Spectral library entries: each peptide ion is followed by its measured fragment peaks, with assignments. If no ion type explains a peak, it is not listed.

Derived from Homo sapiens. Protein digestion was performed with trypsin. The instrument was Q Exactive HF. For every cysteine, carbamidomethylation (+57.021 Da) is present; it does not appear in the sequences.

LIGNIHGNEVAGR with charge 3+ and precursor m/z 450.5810
	110.07 = 100.0 Imm-H
	112.09 = 9.3 Imm-R-NH3
	157.11 = 27.3 y1-H2O
	175.12 = 20.4 y1
	199.18 = 46.9 a2
	285.16 = 7.1 internal-IGN
	303.18 = 7.6 y3
	420.21 = 41.5 y8^2
	562.29 = 26.0 y11^2
	618.83 = 8.8 y12^2
	645.33 = 31.3 y6
	702.35 = 65.8 y7
	839.41 = 38.6 y8
P(correct): 0.99

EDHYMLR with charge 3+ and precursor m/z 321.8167
	110.07 = 60.1 Imm-H
	112.09 = 7.5 Imm-R-NH3
	136.08 = 58.8 Imm-Y
	158.09 = 18.0 y1-NH3
	175.12 = 100.0 y1
	182.57 = 5.4 b3-H2O^2
	271.18 = 16.1 y2-NH3
	288.20 = 98.1 y2
	360.19 = 8.0 y5^2
	364.13 = 85.7 b3-H2O
	419.24 = 23.3 y3
	527.19 = 27.6 b4-H2O
	582.31 = 28.6 y4
P(correct): 0.99

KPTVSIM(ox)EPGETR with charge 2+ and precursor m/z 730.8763
	169.06 = 11.1 internal-GE-H2O
	171.11 = 20.1 internal-PT-CO
	175.12 = 45.1 y1
	181.10 = 21.1 internal-PT-H2O
	187.07 = 20.9 internal-GE
	199.11 = 28.8 internal-PT
	209.13 = 16.3 b2-NH3
	226.16 = 78.6 b2
	276.17 = 43.5 y2
	280.17 = 16.0 internal-PTV-H2O
	298.18 = 16.3 internal-PTV
	385.21 = 12.5 internal-PTVS
	426.27 = 18.0 b4
	542.26 = 11.6 y5-NH3
	559.29 = 73.3 y5
	626.39 = 12.5 b6
	634.83 = 14.8 y12-CH4SO^2
	666.83 = 27.9 y12^2
	688.33 = 23.5 y6
	698.88 = 100.0 precursor-CH4SO^2
	721.86 = 68.4 precursor-H2O^2
	722.36 = 76.9 precursor-NH3^2
	771.37 = 41.3 y7-CH4SO
	835.36 = 33.4 y7
	884.45 = 19.1 b8-H2O
	902.47 = 10.4 b8
	948.45 = 20.5 y8
	971.48 = 61.6 y9-CH4SO
	1035.48 = 79.1 y9
	1070.55 = 29.1 y10-CH4SO
	1134.55 = 27.3 y10
	1171.60 = 40.7 y11-CH4SO
	1235.60 = 41.5 y11
	1268.65 = 53.6 y12-CH4SO
	1332.65 = 47.1 y12
P(correct): 0.99

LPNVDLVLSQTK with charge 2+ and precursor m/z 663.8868
	129.10 = 23.0 y1-H2O
	130.09 = 10.1 y1-NH3
	147.11 = 21.1 y1
	183.15 = 34.5 a2
	184.11 = 13.2 internal-PN-CO
	186.12 = 21.2 internal-NV-CO
	201.12 = 10.2 internal-LS
	211.14 = 25.0 b2
	212.10 = 100.0 internal-PN
	213.16 = 6.8 internal-LV
	214.12 = 7.3 internal-NV
	230.15 = 6.8 y2-H2O
	248.16 = 30.7 y2
	311.17 = 37.2 internal-PNV
	325.19 = 23.7 b3
	328.19 = 14.9 internal-VDL
	329.15 = 8.8 internal-NVD
	359.19 = 8.8 y3-NH3
	376.22 = 13.1 y3
	396.26 = 15.8 a4
	424.26 = 9.1 b4
	426.20 = 32.6 internal-PNVD
	442.23 = 6.7 internal-NVDL
	463.25 = 54.2 y4
	511.29 = 7.4 a5
	522.25 = 9.3 b5-NH3
	539.28 = 23.4 b5
	576.34 = 61.2 y5
	598.83 = 10.1 y11-NH3^2
	607.34 = 58.8 y11^2
	638.35 = 13.7 internal-PNVDLV
	652.37 = 7.0 b6
	675.40 = 48.0 y6
	751.44 = 13.2 b7
	788.49 = 41.6 y7
	885.51 = 6.4 y8-H2O
	903.52 = 96.2 y8
	1002.58 = 50.2 y9
	1099.60 = 9.2 y10-NH3
	1116.63 = 68.5 y10
	1213.69 = 16.3 y11
P(correct): 0.99